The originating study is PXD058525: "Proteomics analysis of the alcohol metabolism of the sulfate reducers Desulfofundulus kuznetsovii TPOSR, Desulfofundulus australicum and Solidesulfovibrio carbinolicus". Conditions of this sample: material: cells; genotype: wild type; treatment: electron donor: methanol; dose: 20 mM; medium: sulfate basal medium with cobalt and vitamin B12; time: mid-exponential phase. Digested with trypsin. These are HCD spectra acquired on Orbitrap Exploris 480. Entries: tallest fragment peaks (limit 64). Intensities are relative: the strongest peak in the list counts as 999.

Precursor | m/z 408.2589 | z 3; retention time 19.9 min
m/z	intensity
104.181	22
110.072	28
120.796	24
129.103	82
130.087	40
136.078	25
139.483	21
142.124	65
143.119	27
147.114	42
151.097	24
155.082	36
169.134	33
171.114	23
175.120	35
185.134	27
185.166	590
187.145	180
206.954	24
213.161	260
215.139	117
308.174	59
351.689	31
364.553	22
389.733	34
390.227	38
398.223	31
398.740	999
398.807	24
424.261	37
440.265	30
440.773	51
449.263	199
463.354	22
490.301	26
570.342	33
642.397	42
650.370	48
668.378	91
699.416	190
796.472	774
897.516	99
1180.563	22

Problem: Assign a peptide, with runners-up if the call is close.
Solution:
1. IVITPGLRPEK 99%

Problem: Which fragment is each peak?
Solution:
mz,ion
129.103,y(1)-H2O
130.087,y(1)-NH3
143.119,internal-GL-CO
147.114,y(1)
155.082,internal-PG
171.114,internal-GL
185.166,a(2)
187.145,internal-IT-CO
213.161,b(2)
215.139,internal-IT
389.733,y(7)-H2O 2+
390.227,y(7)-NH3 2+
398.740,y(7) 2+
449.263,y(8) 2+
642.397,y(5)
699.416,y(6)
796.472,y(7)
897.516,y(8)

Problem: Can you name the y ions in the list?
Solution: y1, y5, y6, y7 and y8.

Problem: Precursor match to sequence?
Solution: Error in ppm: +8.5 (calculated m/z 408.2554).